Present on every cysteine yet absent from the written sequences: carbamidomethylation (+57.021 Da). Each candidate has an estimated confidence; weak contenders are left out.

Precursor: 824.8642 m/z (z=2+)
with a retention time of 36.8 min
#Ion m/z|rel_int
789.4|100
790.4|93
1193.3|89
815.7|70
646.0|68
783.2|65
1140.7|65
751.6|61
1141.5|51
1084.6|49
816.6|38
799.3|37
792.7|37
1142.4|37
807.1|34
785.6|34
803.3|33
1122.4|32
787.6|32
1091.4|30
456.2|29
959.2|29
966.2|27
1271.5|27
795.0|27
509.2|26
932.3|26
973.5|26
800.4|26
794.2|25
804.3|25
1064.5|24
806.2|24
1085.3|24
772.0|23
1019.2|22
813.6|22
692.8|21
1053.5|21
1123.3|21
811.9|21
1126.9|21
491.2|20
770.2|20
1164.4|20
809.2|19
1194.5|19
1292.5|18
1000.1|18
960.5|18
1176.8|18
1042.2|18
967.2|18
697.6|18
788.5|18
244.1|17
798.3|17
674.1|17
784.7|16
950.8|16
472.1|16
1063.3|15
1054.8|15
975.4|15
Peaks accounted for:
y10+	1193.3
precursor-H2O++	815.7
y5+	646.0
b10+	1140.7
b13++	751.6
b10+ iso1	1141.5
b7+	803.3
y9+	1122.4
b4+	456.2
y8+	959.2
b11+	1271.5
y4+ or b5-H2O+	509.2
b8+	932.3
y9+ iso1	1123.3
y4-H2O+	491.2
y11+	1292.5
b2+	244.1
Candidate: NEIVAYIEAHMN[Deamidated]DE
Estimated confidence: 0.90
Chemical formula: C70H105N17O27S; Calculated mass: 1647.7087 Da; Share of listed intensity explained: 35%; Bond coverage: 11 of 13; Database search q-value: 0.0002; Neutral mass: 1647.714 Da; Residues whose order the peaks leave open: N1-E2, N12-D13

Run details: The analysed material came from Eubacterium limosum. The sample: strain: ATCC 8486; genome: CP019962.1; material: cells; treatment: gamma-butyrobetaine as growth substrate; dose: 50 mM; medium: defined anaerobic low salt medium. The peptides result from digestion with trypsin. The experiment used Orbitrap Fusion as its mass spectrometer. MS2 resolution: low (0.5 m/z tolerance).